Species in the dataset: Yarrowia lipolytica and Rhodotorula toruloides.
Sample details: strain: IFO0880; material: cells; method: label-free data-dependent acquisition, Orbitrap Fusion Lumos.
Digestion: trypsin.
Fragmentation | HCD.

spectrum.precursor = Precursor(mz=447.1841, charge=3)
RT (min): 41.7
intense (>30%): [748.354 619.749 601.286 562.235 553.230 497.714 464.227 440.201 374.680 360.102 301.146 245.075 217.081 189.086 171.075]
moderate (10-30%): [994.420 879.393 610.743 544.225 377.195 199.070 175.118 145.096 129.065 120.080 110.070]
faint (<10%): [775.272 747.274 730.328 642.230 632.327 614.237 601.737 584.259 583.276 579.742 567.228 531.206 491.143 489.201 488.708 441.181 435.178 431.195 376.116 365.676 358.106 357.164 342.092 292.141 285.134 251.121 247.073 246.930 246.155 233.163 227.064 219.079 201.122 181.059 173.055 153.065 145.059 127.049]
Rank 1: TDEDMFHSMAR, 99%
Modified residues: none | Molecular formula: C54H82N16O20S2 | Precursor mass error: -2.1 ppm | Share of listed intensity explained: 86% | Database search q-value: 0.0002 | Measured neutral mass: 1338.530 Da | Residues the ladder does not order: none
Peak assignments:
175.118  y1
246.155  y2
377.195  y3
464.227  y4
601.286  y5
301.146  y5^2
748.354  y6
374.680  y6^2
879.393  y7
440.201  y7^2
994.420  y8
497.714  y8^2
562.235  y9^2
619.749  y10^2
217.081  b2
583.276  y5-H2O
584.259  y5-NH3
292.141  y5-H2O^2
365.676  y6-H2O^2
431.195  y7-H2O^2
488.708  y8-H2O^2
489.201  y8-NH3^2
553.230  y9-H2O^2
610.743  y10-H2O^2
199.070  b2-H2O
189.086  a2
441.181  parent-H2O^3
219.079  int(SM)
227.064  int(DE-H2O)
245.075  int(DE)
247.073  int(DM)
285.134  int(FH)
342.092  int(DED-H2O)
358.106  int(EDM-H2O)
360.102  int(DED)
376.116  int(EDM)
491.143  int(DEDM)
110.070  imm H
120.080  imm F